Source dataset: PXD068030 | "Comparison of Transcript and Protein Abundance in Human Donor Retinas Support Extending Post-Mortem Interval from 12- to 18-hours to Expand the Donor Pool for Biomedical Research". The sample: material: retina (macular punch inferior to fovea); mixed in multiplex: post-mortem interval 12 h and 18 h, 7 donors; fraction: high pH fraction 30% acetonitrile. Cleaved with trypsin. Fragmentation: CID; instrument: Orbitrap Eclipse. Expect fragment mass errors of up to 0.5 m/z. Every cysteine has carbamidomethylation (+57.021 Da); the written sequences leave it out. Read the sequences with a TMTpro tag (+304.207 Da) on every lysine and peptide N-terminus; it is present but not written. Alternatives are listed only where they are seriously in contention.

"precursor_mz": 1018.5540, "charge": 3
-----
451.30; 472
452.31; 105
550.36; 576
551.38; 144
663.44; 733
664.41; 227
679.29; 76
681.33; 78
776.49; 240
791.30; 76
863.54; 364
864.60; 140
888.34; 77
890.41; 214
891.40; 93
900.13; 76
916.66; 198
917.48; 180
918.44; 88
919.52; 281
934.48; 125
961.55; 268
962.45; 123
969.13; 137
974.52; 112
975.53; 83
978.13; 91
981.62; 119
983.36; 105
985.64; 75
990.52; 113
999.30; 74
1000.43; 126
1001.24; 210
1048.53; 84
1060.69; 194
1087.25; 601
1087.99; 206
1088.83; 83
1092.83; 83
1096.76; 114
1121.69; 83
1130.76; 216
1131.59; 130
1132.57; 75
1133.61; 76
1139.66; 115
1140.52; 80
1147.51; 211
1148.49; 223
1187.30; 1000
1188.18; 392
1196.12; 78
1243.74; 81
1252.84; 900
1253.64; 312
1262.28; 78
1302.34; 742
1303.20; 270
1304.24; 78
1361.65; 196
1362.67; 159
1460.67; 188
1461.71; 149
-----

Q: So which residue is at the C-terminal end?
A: K = lysine.

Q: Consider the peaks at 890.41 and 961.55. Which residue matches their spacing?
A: Gap: 71.14 | Match: alanine (A) | Residue mass: 71.04

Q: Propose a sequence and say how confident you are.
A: NWWVASVDVVENEEASASIIVK [secure]

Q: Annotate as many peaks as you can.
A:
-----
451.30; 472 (y1)
452.31; 105 (y1 isotope)
550.36; 576 (y2)
551.38; 144 (y2 isotope)
663.44; 733 (y3)
664.41; 227 (y3 isotope)
679.29; 76 (unknown)
681.33; 78 (b9²⁺)
776.49; 240 (y4)
791.30; 76 (b3)
863.54; 364 (y5)
864.60; 140 (y5 isotope)
888.34; 77 (unknown)
890.41; 214 (b4)
891.40; 93 (b4 isotope)
900.13; 76 (unknown)
916.66; 198 (unknown)
917.48; 180 (unknown)
918.44; 88 (unknown)
919.52; 281 (unknown)
934.48; 125 (y6)
961.55; 268 (b5)
962.45; 123 (b5 isotope)
969.13; 137 (unknown)
974.52; 112 (unknown)
975.53; 83 (unknown)
978.13; 91 (unknown)
981.62; 119 (b14²⁺)
983.36; 105 (unknown)
985.64; 75 (unknown)
990.52; 113 (unknown)
999.30; 74 (unknown)
1000.43; 126 (unknown)
1001.24; 210 (unknown)
1048.53; 84 (b6)
1060.69; 194 (b16²⁺)
1087.25; 601 (b17-H2O²⁺)
1087.99; 206 (unknown)
1088.83; 83 (unknown)
1092.83; 83 (unknown)
1096.76; 114 (unknown)
1121.69; 83 (unknown)
1130.76; 216 (unknown)
1131.59; 130 (unknown)
1132.57; 75 (unknown)
1133.61; 76 (unknown)
1139.66; 115 (b18²⁺)
1140.52; 80 (unknown)
1147.51; 211 (b7)
1148.49; 223 (unknown)
1187.30; 1000 (b19-H2O²⁺)
1188.18; 392 (unknown)
1196.12; 78 (b19²⁺)
1243.74; 81 (b20-H2O²⁺)
1252.84; 900 (b20²⁺)
1253.64; 312 (unknown)
1262.28; 78 (unknown)
1302.34; 742 (b21²⁺)
1303.20; 270 (unknown)
1304.24; 78 (unknown)
1361.65; 196 (b9)
1362.67; 159 (b9 isotope)
1460.67; 188 (b10)
1461.71; 149 (b10 isotope)
-----

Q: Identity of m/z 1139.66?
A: The signal at m/z 1139.66 corresponds to b18²⁺, namely the first 18 residues (NWWVASVDVVENEEASAS), charge 2+.

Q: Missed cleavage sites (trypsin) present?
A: Zero missed sites.